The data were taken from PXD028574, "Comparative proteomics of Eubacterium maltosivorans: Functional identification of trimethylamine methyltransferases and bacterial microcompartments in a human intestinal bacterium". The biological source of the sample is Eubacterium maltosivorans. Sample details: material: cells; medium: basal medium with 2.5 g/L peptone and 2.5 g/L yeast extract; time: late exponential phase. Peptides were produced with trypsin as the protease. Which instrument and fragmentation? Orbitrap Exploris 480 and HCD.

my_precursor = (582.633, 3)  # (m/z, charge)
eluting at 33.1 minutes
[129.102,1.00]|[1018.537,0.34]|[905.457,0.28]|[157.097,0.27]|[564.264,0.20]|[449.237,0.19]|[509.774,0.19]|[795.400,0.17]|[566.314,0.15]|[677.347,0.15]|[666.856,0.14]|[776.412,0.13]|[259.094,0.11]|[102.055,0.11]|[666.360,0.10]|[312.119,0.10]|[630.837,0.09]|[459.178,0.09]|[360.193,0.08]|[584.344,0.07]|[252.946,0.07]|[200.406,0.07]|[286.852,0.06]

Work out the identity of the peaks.
449.237 = y_3 | 564.264 = y_4 | 677.347 = y_5 | 776.412 = y_6 | 905.457 = y_7 | 1018.537 = y_8 | 509.774 = y_8 2+ | 566.314 = y_9 2+ | 630.837 = y_10 2+ | 666.360 = y_11 2+ | 795.400 = y_13 2+ | 157.097 = b_2 | 129.102 = a_2 | 259.094 = EE internal | 102.055 = imm(E) | 666.856 = y_11 2+ iso1

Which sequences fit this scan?
GVEEAEIIEVIDHHR 99%

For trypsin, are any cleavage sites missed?
No site was missed.

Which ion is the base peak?
m/z 129.102 corresponds to a_2, i.e. the first 2 residues (GV), charge 1+, minus CO.

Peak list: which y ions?
y3, y4, y5, y6, y7, y8, y9, y10, y11 and y13.

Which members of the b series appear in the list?
b2.